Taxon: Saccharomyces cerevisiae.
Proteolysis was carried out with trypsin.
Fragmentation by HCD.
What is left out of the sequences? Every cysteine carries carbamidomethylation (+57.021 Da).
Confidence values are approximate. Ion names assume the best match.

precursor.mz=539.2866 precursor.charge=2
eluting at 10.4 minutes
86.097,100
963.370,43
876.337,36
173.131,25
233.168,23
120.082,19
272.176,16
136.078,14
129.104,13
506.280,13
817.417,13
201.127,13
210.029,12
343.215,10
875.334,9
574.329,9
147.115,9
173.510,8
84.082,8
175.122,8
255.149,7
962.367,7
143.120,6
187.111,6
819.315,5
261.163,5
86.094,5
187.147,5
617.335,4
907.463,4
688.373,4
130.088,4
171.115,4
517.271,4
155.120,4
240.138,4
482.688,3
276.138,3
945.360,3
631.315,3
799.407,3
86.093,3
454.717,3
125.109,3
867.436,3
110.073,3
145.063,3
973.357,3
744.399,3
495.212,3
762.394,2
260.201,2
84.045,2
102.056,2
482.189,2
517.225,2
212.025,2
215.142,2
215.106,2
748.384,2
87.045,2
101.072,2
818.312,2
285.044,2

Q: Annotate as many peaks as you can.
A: y1 +K 147.12, y5 517.27, y6 +N 631.32, y7 +I 744.40, y8 +Y 907.46, b2 +AV 171.12, y1-H2O 129.10, y1-NH3 130.09, a2 143.12, imm. E-H2O 84.05, imm. K-NH3 84.08, imm. L/I 86.10, imm. E 102.06, imm. Y 136.08

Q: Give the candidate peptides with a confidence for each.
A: AVYINPSGEK
Confidence: near certain, 99%
Next best: -

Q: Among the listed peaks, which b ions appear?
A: b2.